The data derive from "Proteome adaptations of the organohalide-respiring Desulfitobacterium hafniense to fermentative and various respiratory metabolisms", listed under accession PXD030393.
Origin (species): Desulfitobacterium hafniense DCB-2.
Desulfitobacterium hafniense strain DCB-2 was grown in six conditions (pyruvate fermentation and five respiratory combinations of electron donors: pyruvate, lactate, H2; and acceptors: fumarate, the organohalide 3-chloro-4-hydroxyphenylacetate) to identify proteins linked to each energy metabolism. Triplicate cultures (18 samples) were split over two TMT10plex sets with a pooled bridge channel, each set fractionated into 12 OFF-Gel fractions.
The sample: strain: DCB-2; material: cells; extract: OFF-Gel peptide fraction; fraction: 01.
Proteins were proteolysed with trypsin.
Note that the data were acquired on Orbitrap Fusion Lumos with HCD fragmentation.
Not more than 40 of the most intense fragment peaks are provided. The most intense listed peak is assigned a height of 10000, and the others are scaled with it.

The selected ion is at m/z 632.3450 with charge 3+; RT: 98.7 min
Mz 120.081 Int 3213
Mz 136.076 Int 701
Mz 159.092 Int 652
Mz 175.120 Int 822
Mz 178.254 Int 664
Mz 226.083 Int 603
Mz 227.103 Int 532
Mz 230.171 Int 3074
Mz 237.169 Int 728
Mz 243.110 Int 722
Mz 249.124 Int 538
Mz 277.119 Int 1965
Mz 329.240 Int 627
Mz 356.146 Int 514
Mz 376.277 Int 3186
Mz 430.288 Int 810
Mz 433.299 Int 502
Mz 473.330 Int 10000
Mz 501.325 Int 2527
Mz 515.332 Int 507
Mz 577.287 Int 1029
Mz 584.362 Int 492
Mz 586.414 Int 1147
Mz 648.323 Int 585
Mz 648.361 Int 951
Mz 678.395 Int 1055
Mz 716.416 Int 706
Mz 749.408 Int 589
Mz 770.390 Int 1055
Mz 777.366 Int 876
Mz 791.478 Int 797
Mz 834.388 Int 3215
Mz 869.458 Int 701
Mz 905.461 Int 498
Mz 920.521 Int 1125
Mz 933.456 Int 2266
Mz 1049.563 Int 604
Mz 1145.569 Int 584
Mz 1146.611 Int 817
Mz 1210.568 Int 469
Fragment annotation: immonium Y at 136.076; y1 at 175.120; int(PE) at 227.103; cleaved tag at 230.171; b1 at 329.240; int(PEE) at 356.146; b2 at 430.288; a3 at 473.330; b3 at 501.325; y4 at 515.332; b4-CH4SO at 584.362; b4 at 648.361; y5 at 678.395; b5 at 749.408; y6 at 791.478; y7 at 920.521; y8 at 1049.563; y9 at 1146.611
Sequence: (tmt)-VTAM(ox)TPEELYQIVR
ID confidence: 99%
Mods: a TMT 6/10/11-plex tag on the N-terminus and oxidation on M4
Theoretical neutral mass: 1894.0073 Da
Explained intensity: 51%
Bond coverage: 11 of 13
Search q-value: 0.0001
Species: Desulfitobacterium hafniense
Residues the ladder does not order: Q11-V13